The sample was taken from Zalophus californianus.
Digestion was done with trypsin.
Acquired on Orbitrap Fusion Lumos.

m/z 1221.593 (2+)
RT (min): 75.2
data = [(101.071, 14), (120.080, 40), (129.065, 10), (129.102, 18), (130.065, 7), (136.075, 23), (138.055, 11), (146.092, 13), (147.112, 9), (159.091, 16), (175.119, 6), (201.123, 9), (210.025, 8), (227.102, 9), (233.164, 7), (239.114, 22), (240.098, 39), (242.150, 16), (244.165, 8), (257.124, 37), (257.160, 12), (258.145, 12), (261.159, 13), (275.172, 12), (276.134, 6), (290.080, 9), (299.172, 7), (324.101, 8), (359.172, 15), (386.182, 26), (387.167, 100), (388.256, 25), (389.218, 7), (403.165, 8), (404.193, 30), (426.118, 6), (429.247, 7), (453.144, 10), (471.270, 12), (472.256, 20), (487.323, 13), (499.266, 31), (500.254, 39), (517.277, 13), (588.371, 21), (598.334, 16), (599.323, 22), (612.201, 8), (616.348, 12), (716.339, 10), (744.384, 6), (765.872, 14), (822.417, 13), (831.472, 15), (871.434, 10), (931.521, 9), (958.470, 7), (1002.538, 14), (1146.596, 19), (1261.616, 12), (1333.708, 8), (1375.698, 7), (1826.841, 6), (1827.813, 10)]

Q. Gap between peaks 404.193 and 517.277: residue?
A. Delta = 113.084; match: leucine or isoleucine (L/I) (residue mass 113.084).

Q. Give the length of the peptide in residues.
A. The peptide is 21 residues long.

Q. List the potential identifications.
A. QQFLVYC(cam)EIDGSGNGWTVLQK (99%)

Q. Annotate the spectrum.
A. a1 = 101.071, imm. F = 120.080, y1-18 = 129.102, imm. Y = 136.075, y1 = 147.112, imm. W = 159.091, internal TV = 201.123, internal FL-28 = 233.164, b2-18 = 239.114, b2-17 = 240.098, internal LQ = 242.150, b2 = 257.124, y2-18 = 257.160, y2-17 = 258.145, internal FL = 261.159, y2 = 275.172, internal QF = 276.134, internal C(cam)E = 290.080, internal YC(cam) = 324.101, b3-18 = 386.182, b3-17 = 387.167, y3 = 388.256, internal QFL = 389.218, internal C(cam)EI = 403.165, b3 = 404.193, internal YC(cam)E = 453.144, y4 = 487.323, b4-18 = 499.266, b4-17 = 500.254, b4 = 517.277, y5 = 588.371, b5-18 = 598.334, b5-17 = 599.323, b5 = 616.348, y7 = 831.472, y9 = 1002.538, y11 = 1146.596, y12 = 1261.616, y16 = 1826.841

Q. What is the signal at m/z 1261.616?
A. The m/z 1261.616 peak is y12, meaning the last 12 residues (DGSGNGWTVLQK), charge 1+.

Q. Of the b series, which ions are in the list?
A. b2, b3, b4 and b5.

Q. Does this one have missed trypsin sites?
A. No, none.